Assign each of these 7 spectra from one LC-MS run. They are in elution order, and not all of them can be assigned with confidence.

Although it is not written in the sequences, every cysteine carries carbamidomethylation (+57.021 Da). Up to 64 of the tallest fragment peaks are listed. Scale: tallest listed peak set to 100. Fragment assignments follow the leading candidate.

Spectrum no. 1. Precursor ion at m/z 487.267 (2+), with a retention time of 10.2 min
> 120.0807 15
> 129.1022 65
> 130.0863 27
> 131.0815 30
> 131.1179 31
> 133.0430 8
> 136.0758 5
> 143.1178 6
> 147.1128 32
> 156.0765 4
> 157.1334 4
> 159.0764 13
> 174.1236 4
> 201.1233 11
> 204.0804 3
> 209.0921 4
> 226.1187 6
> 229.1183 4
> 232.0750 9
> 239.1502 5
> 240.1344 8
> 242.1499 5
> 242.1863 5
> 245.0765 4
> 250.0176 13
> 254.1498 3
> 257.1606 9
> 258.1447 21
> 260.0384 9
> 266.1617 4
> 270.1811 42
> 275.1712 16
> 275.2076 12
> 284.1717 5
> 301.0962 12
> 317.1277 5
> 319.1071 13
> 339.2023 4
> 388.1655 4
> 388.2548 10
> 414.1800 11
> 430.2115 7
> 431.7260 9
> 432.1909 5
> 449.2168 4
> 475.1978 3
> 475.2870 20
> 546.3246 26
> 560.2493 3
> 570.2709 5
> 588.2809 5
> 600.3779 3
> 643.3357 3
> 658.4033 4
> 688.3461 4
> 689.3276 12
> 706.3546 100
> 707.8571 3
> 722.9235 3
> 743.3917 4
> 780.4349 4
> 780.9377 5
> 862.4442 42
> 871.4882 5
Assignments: 129.1022 y1-H2O, 130.0863 y1-NH3, 147.1128 y1, 157.1334 a2, 257.1606 y2-H2O, 258.1447 y2-NH3, 275.1712 y2, 546.3246 y5, 643.3357 y6-H2O
Candidate: LAQDVATQK
Posterior probability: 0.60
Not ruled out: anything else, 0.40

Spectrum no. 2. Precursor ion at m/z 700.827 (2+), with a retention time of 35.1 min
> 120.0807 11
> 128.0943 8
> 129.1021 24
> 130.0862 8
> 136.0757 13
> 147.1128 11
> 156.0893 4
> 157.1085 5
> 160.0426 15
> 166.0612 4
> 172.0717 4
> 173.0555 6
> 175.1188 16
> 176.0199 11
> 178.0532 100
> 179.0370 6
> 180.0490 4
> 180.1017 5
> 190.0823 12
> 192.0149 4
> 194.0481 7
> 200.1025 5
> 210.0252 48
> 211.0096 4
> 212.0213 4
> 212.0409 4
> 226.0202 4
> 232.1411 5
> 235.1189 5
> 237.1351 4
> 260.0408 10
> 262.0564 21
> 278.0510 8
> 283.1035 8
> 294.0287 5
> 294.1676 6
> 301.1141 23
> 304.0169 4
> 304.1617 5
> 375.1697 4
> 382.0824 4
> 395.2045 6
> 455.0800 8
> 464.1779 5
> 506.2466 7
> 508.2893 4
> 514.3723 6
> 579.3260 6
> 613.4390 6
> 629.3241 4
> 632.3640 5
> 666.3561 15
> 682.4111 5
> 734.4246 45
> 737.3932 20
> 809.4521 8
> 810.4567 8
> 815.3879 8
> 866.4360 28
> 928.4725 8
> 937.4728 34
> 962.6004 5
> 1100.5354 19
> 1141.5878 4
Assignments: 136.0757 immonium Y, 157.1085 y1-H2O, 173.0555 b2, 175.1188 y1, 232.1411 y2, 283.1035 b3-H2O, 301.1141 b3, 395.2045 y3, 464.1779 b4, 508.2893 y4, 579.3260 y5, 666.3561 y6, 737.3932 y7, 866.4360 y8, 937.4728 y9, 1100.5354 y10
Candidate: N[Deamidated]GQYAEASALYGR
Posterior probability: 0.95
Monoisotopic mass: 1399.6368 Da
Cleavages seen: 11 of 12
Taxon: Homo sapiens

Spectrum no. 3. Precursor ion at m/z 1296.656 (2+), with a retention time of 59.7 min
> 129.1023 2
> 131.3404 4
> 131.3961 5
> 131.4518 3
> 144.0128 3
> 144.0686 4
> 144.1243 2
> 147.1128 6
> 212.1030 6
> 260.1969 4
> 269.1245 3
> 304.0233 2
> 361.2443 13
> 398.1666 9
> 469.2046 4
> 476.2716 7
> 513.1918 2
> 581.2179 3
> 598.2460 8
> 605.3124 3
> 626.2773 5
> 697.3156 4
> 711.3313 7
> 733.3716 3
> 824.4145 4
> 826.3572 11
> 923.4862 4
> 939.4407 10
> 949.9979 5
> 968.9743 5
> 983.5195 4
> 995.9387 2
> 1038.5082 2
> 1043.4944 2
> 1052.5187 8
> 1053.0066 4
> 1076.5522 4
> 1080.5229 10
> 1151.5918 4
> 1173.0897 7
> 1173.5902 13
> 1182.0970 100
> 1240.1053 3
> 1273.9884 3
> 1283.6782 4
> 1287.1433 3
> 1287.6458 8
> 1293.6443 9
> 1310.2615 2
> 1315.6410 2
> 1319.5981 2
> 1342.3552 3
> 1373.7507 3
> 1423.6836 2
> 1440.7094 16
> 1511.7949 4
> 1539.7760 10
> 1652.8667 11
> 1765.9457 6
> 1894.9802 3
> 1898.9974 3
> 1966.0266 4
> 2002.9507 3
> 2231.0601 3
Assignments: 129.1023 y1-H2O, 147.1128 y1, 212.1030 int PN, 260.1969 y2, 269.1245 int PNG, 361.2443 y3, 398.1666 int PNGE, 469.2046 int PNGEA, 476.2716 y4, 598.2460 int PNGEAE, 605.3124 y5, 626.2773 b6, 697.3156 b7, 733.3716 y6, 826.3572 b8, 939.4407 b9, 983.5195 y17^2, 1052.5187 b10, 1076.5522 y19^2, 1080.5229 y9, 1151.5918 b11, 1173.0897 y21-H2O^2, 1173.5902 y21-NH3^2, 1182.0970 y21^2, 1287.1433 precursor-H2O^2, 1287.6458 precursor-NH3^2, 1293.6443 y11, 1423.6836 y12-NH3, 1440.7094 y12, 1511.7949 b14, 1539.7760 y13, 1652.8667 y14, 1765.9457 y15, 1894.9802 y16, 1966.0266 y17, 2231.0601 b20
Candidate: LDPNGEAEILVFGRPSYQEDTIK picked at isotope +1
Posterior probability: 0.99
Monoisotopic mass: 2590.2915 Da
Cleavages seen: 16 of 22
Taxon: Homo sapiens

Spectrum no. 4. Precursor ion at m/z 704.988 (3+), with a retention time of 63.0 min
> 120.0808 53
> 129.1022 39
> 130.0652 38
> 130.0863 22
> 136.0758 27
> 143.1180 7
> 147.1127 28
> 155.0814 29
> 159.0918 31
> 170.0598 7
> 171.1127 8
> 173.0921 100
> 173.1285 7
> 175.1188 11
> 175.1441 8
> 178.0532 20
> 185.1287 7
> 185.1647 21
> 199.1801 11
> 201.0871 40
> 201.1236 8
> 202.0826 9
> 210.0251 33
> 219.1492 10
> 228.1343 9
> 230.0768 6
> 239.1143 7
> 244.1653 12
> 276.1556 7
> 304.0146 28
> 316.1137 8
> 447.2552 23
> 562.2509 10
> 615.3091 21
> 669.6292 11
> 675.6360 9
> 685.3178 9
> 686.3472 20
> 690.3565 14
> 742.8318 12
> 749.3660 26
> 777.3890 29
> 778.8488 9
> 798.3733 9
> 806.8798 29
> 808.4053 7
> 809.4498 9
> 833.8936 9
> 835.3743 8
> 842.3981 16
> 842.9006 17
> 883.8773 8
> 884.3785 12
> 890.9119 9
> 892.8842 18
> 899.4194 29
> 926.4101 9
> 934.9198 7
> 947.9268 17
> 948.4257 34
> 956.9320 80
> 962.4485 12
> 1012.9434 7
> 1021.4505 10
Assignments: 120.0808 immonium F, 129.1022 y1-H2O, 130.0863 y1-NH3, 147.1127 y1, 173.0921 a2, 185.1287 int LA, 201.0871 b2, 202.0826 int DN-CO, 230.0768 int DN, 276.1556 y2, 316.1137 b3, 615.3091 y5, 686.3472 y6, 749.3660 y13^2, 798.3733 y14-NH3^2, 806.8798 y14^2, 833.8936 y15-NH3^2, 842.3981 y15^2, 842.9006 y15^2+i, 890.9119 y16-NH3^2, 899.4194 y16^2, 947.9268 y17-H2O^2, 948.4257 y17-NH3^2, 956.9320 y17^2, 1012.9434 y18-NH3^2, 1021.4505 y18^2
Candidate: AEDNADTLALVFEAPNQEK and a potassium ion in place of a proton (+37.956 Da), position not fixed by the fragments
Posterior probability: 0.90
Taxon: Homo sapiens

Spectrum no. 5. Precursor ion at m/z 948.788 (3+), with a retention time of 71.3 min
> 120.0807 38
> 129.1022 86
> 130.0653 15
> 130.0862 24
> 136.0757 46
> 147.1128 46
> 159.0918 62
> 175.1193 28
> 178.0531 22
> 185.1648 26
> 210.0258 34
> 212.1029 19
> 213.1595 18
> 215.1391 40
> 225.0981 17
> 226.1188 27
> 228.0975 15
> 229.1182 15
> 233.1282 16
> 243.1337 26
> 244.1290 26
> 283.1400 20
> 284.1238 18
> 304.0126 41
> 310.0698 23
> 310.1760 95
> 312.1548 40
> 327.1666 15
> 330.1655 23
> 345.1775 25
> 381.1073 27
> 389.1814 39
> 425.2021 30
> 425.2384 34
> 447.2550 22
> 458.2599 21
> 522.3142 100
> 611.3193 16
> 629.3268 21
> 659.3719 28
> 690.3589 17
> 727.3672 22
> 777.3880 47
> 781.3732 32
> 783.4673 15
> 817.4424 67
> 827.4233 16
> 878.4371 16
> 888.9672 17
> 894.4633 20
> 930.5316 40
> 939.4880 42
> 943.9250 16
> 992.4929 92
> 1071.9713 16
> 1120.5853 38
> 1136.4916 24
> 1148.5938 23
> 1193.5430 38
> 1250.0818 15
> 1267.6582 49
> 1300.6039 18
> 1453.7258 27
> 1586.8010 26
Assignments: 120.0807 immonium F, 159.0918 immonium W, 175.1193 y1, 226.1188 b2-H2O, 244.1290 b2, 327.1666 b3-H2O, 345.1775 b3, 458.2599 b4, 522.3142 y4, 659.3719 y5, 817.4424 y7, 930.5316 y8, 939.4880 b8-H2O, 1071.9713 y17^2, 1136.4916 y18^2, 1148.5938 y10
Candidate: DKTLIEEQWEDFCSMLGTHPHLR picked at isotope +2
Posterior probability: 0.98
Monoisotopic mass: 2841.3214 Da
Cleavages seen: 11 of 22
Taxon: Homo sapiens

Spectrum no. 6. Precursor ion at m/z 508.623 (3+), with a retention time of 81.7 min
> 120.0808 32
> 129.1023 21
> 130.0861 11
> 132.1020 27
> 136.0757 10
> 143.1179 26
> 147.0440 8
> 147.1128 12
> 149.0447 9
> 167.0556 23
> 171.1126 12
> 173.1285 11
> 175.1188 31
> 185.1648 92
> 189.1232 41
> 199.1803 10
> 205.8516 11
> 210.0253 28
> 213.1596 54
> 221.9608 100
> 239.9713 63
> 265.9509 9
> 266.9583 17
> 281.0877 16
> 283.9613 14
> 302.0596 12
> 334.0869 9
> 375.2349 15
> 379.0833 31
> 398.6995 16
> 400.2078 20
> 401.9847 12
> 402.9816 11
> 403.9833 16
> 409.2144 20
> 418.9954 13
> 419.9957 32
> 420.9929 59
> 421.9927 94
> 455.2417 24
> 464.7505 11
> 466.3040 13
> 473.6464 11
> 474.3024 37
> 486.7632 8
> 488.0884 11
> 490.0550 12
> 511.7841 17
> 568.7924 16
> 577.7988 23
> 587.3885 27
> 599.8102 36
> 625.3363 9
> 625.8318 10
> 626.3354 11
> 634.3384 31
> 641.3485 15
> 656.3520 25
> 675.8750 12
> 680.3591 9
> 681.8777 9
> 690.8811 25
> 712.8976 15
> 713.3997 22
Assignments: 120.0808 immonium F, 175.1188 y1, 185.1648 a2, 213.1596 b2, 375.2349 y3, 400.2078 y10^3, 474.3024 y4, 587.3885 y5, 599.8102 y10^2, 656.3520 y11^2, 712.8976 y12^2, 713.3997 y12^2+i
Candidate: VLLPESFLIVTVR and a calcium ion in place of two protons (+37.947 Da), position not fixed by the fragments
Posterior probability: 0.90
Taxon: Homo sapiens

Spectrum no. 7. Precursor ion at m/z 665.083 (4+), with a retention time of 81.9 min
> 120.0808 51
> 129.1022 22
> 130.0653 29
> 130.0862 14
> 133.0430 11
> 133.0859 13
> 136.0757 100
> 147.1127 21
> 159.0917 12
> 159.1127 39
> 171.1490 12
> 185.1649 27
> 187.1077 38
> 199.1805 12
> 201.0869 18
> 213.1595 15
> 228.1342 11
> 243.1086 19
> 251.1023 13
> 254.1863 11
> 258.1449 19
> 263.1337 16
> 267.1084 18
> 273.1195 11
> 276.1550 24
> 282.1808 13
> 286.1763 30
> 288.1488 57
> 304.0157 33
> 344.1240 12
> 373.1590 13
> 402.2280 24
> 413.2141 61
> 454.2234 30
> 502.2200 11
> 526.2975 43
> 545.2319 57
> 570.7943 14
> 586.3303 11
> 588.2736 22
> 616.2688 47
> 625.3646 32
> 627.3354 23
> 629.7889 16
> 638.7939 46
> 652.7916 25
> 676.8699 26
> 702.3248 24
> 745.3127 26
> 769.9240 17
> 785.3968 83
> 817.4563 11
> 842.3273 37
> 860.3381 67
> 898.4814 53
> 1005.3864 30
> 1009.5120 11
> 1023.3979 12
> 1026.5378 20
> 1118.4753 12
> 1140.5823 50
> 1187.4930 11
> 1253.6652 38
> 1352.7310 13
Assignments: nothing assigned
Candidate: none found

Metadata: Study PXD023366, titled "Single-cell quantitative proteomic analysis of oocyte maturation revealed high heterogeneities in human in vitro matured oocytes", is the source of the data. Sample: Homo sapiens. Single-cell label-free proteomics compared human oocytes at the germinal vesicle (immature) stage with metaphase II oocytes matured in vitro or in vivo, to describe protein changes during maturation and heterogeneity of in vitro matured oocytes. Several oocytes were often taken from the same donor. Single oocytes lysed in RapiGest, reduced with DTT, alkylated with iodoacetamide, digested with trypsin, desalted on StageTips; label-free LC-MS/MS on a Q Exactive HF. Sample conditions: material: oocyte (single cell); time: metaphase II; treatment: in vivo maturation. Enzyme: trypsin. Acquisition details: instrument Q Exactive HF, fragmentation HCD.